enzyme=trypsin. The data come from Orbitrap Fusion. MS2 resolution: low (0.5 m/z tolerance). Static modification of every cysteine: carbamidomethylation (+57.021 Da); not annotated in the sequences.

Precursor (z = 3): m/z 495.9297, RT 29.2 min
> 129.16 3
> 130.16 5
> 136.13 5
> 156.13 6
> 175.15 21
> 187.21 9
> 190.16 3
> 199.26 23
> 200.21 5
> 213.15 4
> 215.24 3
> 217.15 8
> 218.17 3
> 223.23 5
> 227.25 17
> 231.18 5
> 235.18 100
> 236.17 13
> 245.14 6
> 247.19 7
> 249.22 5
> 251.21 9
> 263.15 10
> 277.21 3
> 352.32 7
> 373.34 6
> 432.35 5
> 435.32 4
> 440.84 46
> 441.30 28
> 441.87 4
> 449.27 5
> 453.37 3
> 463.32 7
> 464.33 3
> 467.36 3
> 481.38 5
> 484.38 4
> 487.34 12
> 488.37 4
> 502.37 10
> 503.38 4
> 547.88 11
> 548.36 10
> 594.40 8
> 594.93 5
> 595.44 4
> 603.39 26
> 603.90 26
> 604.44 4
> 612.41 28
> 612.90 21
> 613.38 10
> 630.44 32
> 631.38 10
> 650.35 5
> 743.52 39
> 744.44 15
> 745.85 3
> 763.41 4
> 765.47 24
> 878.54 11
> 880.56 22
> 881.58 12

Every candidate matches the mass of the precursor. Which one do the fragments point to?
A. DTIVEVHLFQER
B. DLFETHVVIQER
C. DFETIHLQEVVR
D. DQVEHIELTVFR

DFETIHLQEVVR, candidate C. Matched b and y ions: 4 for A, 5 for B, 12 for C and 1 for D.

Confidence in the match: 99%
Ions assigned:
mz,ion
175.15,y1
373.34,y3
187.21,y3++
502.37,y4
630.44,y5
743.52,y6
880.56,y7
440.84,y7++
547.88,y9++
263.15,b2
603.39,y10-H2O++
245.14,b2-H2O
235.18,a2
612.41,y10++ or y5-H2O
503.38,y4 13C
631.38,y5 13C
744.44,y6 13C
881.58,y7 13C